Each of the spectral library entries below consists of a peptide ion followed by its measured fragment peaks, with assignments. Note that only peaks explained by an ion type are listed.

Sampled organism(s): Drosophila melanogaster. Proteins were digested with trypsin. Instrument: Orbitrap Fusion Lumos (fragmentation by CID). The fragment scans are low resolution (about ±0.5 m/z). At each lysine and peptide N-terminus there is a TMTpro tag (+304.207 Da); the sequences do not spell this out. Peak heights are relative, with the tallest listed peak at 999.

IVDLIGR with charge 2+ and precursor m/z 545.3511
{175.16, 30} "y1"
{215.15, 33} "y2-NH3"
{390.35, 38} "a1"
{418.37, 145} "b1"
{458.38, 999} "y4"
{459.32, 55} "y4 iso1"
{499.39, 22} "b2-H2O"
{517.35, 77} "b2"
{536.52, 329} "p-H2O^2"
{573.41, 29} "y5"
{632.50, 997} "b3"
{633.47, 41} "b3 iso1"
{672.48, 133} "y6"
{745.58, 147} "b4"
{858.63, 142} "b5"
{915.65, 84} "b6"
Chance of being right: 95%

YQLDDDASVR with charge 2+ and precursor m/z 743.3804
{432.33, 789} "y4"
{468.35, 197} "b1"
{547.28, 497} "y5"
{596.32, 233} "b2"
{662.31, 529} "y6"
{663.37, 127} "y6 iso1"
{709.51, 139} "b3"
{734.46, 630} "p-H2O^2"
{777.39, 101} "y7"
{824.48, 510} "b4"
{890.49, 76} "y8"
{939.54, 674} "b5"
{1018.53, 218} "y9"
{1054.50, 999} "b6"
{1055.54, 76} "b6 iso1"
{1125.51, 109} "b7"
{1293.69, 83} "b9-H2O"
{1311.62, 101} "b9"
Chance of being right: 99%

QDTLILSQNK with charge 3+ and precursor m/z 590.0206
{347.28, 94} "y3^2"
{390.72, 220} "y4^2"
{438.40, 803} "b5^2"
{447.41, 248} "y5^2"
{451.35, 574} "y1"
{452.38, 69} "y1 iso1"
{494.95, 999} "b6^2"
{503.92, 76} "y6^2"
{538.42, 567} "b7^2"
{548.39, 126} "b2 or y2-NH3"
{565.38, 790} "y2"
{566.33, 134} "y2 iso1"
{584.06, 702} "p-H2O^3"
{650.64, 100} "b9-H2O^2"
{659.30, 464} "b9^2"
{676.39, 79} "y3-NH3"
{693.47, 184} "y3"
{762.49, 252} "b4"
{780.49, 186} "y4"
{875.52, 469} "b5"
{876.52, 159} "b5 iso1"
{988.62, 281} "b6"
{1075.67, 89} "b7"
Chance of being right: 99%

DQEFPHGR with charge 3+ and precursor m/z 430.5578
{232.15, 71} "y2"
{233.69, 260} "y4^2"
{307.30, 179} "y5^2"
{369.22, 132} "y3"
{420.26, 282} "b1"
{424.67, 218} "p-H2O^3"
{466.27, 999} "y4"
{467.20, 127} "y4 iso1"
{548.32, 132} "b2"
{613.29, 125} "y5"
{677.30, 689} "b3"
{678.23, 93} "b3 iso1"
{824.40, 133} "b4"
Chance of being right: 99%